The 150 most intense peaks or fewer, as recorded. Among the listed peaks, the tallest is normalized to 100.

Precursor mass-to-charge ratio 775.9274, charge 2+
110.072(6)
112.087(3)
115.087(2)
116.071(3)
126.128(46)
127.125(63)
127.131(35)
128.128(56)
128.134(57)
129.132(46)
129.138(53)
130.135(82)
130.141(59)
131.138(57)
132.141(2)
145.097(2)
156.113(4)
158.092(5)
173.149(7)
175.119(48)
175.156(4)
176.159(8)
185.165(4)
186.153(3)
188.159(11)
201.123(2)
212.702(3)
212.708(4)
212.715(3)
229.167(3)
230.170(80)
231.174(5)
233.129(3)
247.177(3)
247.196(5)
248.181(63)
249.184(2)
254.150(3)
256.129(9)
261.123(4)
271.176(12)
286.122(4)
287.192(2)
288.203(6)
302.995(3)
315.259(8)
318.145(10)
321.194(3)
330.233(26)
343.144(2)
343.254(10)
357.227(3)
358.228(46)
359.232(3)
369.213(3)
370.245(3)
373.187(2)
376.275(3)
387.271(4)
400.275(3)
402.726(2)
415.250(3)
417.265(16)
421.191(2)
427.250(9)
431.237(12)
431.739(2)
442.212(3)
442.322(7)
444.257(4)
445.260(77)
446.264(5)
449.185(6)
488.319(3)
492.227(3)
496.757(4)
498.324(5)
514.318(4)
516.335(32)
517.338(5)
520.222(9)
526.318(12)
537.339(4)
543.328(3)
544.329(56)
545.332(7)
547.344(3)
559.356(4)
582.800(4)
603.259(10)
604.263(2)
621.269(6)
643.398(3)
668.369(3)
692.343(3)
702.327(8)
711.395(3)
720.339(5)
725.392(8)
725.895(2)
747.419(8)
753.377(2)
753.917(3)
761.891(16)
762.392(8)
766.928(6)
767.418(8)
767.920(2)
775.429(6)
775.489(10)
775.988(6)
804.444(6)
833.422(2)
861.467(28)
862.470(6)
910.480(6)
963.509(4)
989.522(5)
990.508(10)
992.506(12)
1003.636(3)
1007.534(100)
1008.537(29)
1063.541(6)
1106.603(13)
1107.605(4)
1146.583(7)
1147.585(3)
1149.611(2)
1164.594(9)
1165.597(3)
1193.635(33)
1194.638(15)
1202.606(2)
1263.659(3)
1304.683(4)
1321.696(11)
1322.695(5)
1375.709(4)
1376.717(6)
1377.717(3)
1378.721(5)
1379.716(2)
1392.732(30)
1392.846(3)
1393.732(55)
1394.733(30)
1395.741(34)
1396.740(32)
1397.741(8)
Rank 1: [+229.1629]-QSVPYGMATVIR 0.99
Modifications: a TMT 6/10/11-plex tag on the N-terminus; Monoisotopic mass: 1549.8489 Da; Matched intensity: 70%; Backbone bonds with an ion: 11 of 11; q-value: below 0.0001; From protein: Junctophilin (JPH1, A0A9L0SD85); Organism: Equus caballus
Peak identities: immonium R-NH3 112.087 | reporter ion 126.128 | reporter ion 127.125 | reporter ion 127.131 | reporter ion 128.128 | reporter ion 128.134 | reporter ion 129.132 | reporter ion 129.138 | reporter ion 130.135 | reporter ion 130.141 | reporter ion 131.138 | reporter ion iso1 132.141 | y1-NH3 158.092 | y1 175.119 | int TV 201.123 | cleaved tag 230.170 | cleaved tag iso1 231.174 | int PY-CO 233.129 | int PY 261.123 | y2-NH3 271.176 | y2 288.203 | int PYG 318.145 | a1 330.233 | b1 358.228 | b1 iso1 359.232 | y3-NH3 370.245 | y3 387.271 | a2 417.265 | b2-H2O 427.250 | b2 445.260 | b2 iso1 446.264 | int PYGM 449.185 | y4 488.319 | a3 516.335 | a3 iso1 517.338 | int PYGMA 520.222 | b3-H2O 526.318 | b3 544.329 | b3 iso1 545.332 | y5 559.356 | int PYGMAT 621.269 | y7 747.419 | p-H2O 2+ 766.928 | p-NH3 2+ 767.418 | p-NH3 2+ iso1 767.920 | b5 804.444 | b6 861.467 | b6 iso1 862.470 | y8 910.480 | y9-H2O 989.522 | y9-NH3 990.508 | b7 992.506 | y9 1007.534 | y9 iso1 1008.537 | b8 1063.541 | y10 1106.603 | y10 iso1 1107.605 | b9-H2O 1146.583 | b9-H2O iso1 1147.585 | b9 1164.594 | b9 iso1 1165.597 | y11 1193.635 | y11 iso1 1194.638 | b10 1263.659

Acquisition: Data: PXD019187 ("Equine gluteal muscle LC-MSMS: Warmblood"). Organism(s): Equus caballus. The study asks which molecular changes drive myofibrillar myopathy (MFM) in Warmblood horses. Gluteus medius biopsies from 5 MFM and 4 control Warmblood horses were profiled by TMT10 quantitative proteomics alongside a separate mRNA-seq dataset. The protease used was trypsin. Instrument used: Q Exactive HF.